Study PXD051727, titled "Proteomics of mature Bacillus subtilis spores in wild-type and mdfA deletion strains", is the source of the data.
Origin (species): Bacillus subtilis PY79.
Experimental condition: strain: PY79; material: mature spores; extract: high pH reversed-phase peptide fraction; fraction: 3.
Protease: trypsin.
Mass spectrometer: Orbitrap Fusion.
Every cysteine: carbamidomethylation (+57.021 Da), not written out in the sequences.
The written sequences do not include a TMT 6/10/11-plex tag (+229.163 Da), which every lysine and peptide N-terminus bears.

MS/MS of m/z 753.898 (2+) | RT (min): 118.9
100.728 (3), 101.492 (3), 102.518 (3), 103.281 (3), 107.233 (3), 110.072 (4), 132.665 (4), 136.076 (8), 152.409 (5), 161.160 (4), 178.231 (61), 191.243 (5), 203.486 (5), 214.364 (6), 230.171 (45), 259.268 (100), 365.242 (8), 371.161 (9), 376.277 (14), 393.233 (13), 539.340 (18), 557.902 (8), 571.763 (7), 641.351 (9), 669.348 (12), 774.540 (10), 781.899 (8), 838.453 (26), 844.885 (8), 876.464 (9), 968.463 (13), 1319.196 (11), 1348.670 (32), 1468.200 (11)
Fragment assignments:
136.076 → imm. Y
230.171 → cleaved tag
365.242 → a1+
376.277 → y1+
393.233 → b1+
539.340 → y2+
641.351 → a3+
669.348 → b3+
838.453 → y5+
968.463 → b6+
Rank 1: YFEPSDYK
Certainty: 0.90
Chemical formula: C66[13C]8H105N11[15N]2O20
Explained intensity: 34%
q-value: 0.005
Protein's organism: Bacillus subtilis
Stretches of unproven order: F2-E3, P4-D6